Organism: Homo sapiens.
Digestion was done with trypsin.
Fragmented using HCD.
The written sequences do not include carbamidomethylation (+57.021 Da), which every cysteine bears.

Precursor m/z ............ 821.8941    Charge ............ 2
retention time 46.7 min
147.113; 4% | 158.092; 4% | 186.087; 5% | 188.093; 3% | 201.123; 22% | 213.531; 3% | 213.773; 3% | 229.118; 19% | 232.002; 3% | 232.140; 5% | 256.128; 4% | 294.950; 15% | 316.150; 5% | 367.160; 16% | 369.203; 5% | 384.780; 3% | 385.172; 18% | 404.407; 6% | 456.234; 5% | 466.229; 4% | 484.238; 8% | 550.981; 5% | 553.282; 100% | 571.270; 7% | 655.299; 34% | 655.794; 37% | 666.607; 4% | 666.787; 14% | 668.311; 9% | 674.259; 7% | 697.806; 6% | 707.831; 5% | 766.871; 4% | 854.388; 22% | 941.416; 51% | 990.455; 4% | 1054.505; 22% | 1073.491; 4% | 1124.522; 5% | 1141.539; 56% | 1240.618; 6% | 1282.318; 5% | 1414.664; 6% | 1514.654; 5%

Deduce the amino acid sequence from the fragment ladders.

The neutral mass calculated from the precursor m/z 821.8941 and charge 2+ is 1641.774 Da.

With water plus a proton (19.018) as the starting point, the y ladder from the C-terminus reads:
y2 232.140: +213.122 = tentatively G + R, or N + V, order unknown
y3 369.203: +137.063 = H
y4 456.234: +87.031 = S
y5 553.282: +97.048 = P
y6 668.311: +115.029 = D
y7 854.388: +186.077 = W
y8 941.416: +87.028 = S
y9 1054.505: +113.089 = L/I
y10 1141.539: +87.034 = S
y11 1240.618: +99.079 = V
y13 1414.664: +174.046 = perhaps S + S
How far from the last y ion to MH+? 228.12 = tentatively D + L/I, or E + V, order unknown

b-ion ladder, read starting at the N-terminus, from a single proton (1.007):
b2 229.118: +228.111 = tentatively D + L/I, or E + V, or M + P, order unknown
b3 316.150: +87.032 = S

From b 316.150, y 1240.618 and the neutral mass: 87.02 = S

These steps get as far as [228.111]SSVSLSWDPSH[213.122], leaving the gaps open. L is written for L/I.

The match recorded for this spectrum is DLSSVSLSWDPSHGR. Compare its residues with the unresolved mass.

228.111 = DL (calculated 228.111)
213.122 = GR (calculated 213.123)
Total: 1641.775 Da calculated, 1641.774 Da from the precursor.

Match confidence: 0.99
Peaks accounted for:
  158.092 y1-NH3
  201.123 a2
  229.118 b2
  232.140 y2
  316.150 b3
  369.203 y3
  385.172 b4-H2O
  456.234 y4
  484.238 b5-H2O
  553.282 y5
  571.270 y10(2+)
  668.311 y6
  707.831 y13(2+)
  854.388 y7
  941.416 y8
  1054.505 y9
  1124.522 y10-NH3
  1141.539 y10
  1240.618 y11
  1414.664 y13